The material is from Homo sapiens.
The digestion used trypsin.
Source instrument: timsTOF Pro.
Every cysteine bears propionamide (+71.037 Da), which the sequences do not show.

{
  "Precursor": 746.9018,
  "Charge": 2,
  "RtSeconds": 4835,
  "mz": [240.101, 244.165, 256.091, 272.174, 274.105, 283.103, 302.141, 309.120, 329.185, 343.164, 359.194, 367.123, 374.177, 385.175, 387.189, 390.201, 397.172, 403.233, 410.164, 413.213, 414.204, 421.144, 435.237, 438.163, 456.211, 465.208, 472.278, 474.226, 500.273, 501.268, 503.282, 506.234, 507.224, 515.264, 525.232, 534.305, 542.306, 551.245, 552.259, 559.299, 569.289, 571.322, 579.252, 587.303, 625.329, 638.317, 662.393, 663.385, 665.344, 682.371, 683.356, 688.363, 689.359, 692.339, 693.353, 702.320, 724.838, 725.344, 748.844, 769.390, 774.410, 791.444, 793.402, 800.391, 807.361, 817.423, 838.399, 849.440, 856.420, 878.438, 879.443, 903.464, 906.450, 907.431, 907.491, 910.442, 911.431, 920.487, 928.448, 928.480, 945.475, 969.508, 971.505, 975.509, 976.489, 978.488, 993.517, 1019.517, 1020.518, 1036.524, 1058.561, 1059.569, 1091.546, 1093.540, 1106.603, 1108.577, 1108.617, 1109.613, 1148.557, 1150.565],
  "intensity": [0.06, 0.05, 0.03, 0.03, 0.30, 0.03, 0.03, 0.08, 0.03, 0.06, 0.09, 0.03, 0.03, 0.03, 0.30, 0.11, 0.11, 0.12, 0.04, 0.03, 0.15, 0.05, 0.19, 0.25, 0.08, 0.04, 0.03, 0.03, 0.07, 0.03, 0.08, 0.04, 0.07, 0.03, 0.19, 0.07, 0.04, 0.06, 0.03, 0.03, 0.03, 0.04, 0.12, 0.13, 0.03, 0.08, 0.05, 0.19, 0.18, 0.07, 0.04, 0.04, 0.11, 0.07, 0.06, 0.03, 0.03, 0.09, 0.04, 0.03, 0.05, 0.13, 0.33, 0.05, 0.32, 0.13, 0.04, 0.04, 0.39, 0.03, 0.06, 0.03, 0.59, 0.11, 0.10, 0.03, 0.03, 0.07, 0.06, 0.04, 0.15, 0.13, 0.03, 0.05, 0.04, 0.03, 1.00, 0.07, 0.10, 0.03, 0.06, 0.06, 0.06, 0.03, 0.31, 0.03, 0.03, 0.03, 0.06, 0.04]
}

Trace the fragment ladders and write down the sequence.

The neutral mass is 1491.789 Da for the 2+ precursor at m/z 746.9018.

y ladder as read from the C-terminus, with water plus a proton (19.018) as the base:
y2 272.174: +253.156 = a gap that fits P + R (order open)
y3 435.237: +163.063 = Y
y4 534.305: +99.068 = V
y5 665.344: +131.039 = M
y6 793.402: +128.058 = Q
y8 993.517: +200.115 = a gap that fits L/I + S, or T + V (order open)
y9 1106.603: +113.086 = L/I
Going from the last y ion to the whole peptide (MH+): 386.19 = unidentified residues

b ladder, starting at 1.007 for a proton, read from the N-terminus:
b(n) 274.105: +273.098 = a gap that fits C(+71.04) + V, or S + W (order open)
b(n) 387.189: +113.084 = L/I
b(n) 500.273: +113.084 = L/I
b(n) 587.303: +87.030 = S
b(n) 1058.561: +471.258 = unidentified residues
From the last b ion up to MH+ less water: 416.22 = unidentified residues

Joining the ladders at b 587.303 and y 793.402: 113.10 = L/I

These singly charged ions give only part of the sequence: <gap 273.098>LLSLQMVY<gap 253.156>. Each L may be isoleucine.

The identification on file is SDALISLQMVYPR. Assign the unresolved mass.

273.098 Da is SDA, whose residues add up to 273.096.
253.156 Da is PR, whose residues add up to 253.154.
Total: 1491.776 Da calculated, 1491.789 Da from the precursor.

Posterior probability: 99%
Labelled peaks:
993.517 y8
793.402 y6
1106.603 y9
274.105 b3
387.189 b4
435.237 y3
665.344 y5
587.303 b6
359.194 a4
534.305 y4
500.273 b5
682.371 b7-18
1059.569 b10 13C
1058.561 b10
975.509 y8-18
976.489 y8-17
256.091 b3-18
472.278 a5
272.174 y2
569.289 b6-18
329.185 int. SLQ